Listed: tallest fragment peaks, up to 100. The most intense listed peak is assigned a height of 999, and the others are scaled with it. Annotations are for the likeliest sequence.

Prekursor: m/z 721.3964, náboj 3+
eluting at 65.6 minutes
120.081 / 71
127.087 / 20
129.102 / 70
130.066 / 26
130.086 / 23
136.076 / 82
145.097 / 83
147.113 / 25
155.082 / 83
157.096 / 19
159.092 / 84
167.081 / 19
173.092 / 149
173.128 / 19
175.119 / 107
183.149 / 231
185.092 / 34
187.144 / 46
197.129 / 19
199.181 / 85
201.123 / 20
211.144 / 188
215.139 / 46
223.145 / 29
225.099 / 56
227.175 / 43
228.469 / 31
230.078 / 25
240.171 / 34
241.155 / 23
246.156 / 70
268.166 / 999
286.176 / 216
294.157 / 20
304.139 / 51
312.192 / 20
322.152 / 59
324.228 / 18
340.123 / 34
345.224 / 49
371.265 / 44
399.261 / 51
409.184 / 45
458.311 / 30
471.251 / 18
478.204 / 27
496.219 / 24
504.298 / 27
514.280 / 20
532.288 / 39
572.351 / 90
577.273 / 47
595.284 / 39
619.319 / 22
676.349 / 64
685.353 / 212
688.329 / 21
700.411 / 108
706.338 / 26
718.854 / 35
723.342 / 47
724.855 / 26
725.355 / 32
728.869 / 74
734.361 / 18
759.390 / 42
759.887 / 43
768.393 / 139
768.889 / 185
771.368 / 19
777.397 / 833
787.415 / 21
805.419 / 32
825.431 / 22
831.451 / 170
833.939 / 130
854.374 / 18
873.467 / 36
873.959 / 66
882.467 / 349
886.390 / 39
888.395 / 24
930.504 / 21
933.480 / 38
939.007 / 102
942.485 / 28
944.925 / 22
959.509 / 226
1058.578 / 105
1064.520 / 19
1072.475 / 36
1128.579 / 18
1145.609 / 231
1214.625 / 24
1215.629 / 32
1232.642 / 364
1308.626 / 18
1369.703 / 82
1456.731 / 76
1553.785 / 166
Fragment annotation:
ion	m/z
y1 +R	175.119
y2 +A	246.156
y3 +V	345.224
y4 +L	458.311
y5 +N	572.351
y6 +Q	700.411
y7 +M	831.451
y8 +Q	959.509
y9 +V	1058.578
y10 +S	1145.609
y11 +S	1232.642
y12 +H	1369.703
y12++	685.353
y13 +S	1456.731
y13++	728.869
y14 +P	1553.785
y14++	777.397
y15++ +L	833.939
y16++ +P	882.467
y17++ +L	939.007
b2 +AT	173.092
b3 +I	286.176
b4 +L	399.261
y8-NH3	942.485
y10-NH3	1128.579
y11-H2O	1214.625
y12-H2O++	676.349
y14-H2O++	768.393
y14-NH3++	768.889
y15-NH3++	825.431
y16-H2O++	873.467
y16-NH3++	873.959
b2-H2O	155.082
b3-H2O	268.166
a2	145.097
a4	371.265
int(PS-CO)	157.096
int(PS-H2O)	167.081
int(LP-CO)	183.149
int(PS)	185.092
int(TI-CO)	187.144
int(TI-H2O)	197.129
int(IL-CO)	199.181
int(LP)	211.144
int(TI)	215.139
int(SH)	225.099
int(IL)	227.175
int(PSH-H2O)	304.139
int(PSH)	322.152
int(ILP)	324.228
int(PSHS)	409.184
int(PLPSH)	532.288
int(PSHSSV)	595.284
int(PLPSHS)	619.319
y11-H2O M+1	1215.629
Proposed peptides: {"ATILPLPSHSSVQMQNLVAR": "99%"}
Elemental formula: C94H160N28O28S; Mass error: -0.2 ppm; Explained intensity: 83%; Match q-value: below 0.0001; Observed mass: 2161.167 Da; Order not shown by the fragments: A1-T2

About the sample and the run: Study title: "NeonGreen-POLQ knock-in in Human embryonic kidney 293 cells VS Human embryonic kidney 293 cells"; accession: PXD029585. The sample was sourced from Homo sapiens. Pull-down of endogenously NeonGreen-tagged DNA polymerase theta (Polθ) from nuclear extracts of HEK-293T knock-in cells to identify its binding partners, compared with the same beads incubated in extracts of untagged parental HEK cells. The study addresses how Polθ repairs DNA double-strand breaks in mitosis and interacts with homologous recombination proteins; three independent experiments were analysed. Sample details: strain: HEK-293T; material: nuclear extract; extract: mNeonGreen-Trap immunoprecipitation. Digestion of the proteins employed trypsin. Fragmentation by HCD; spectra measured on Orbitrap Exploris 480.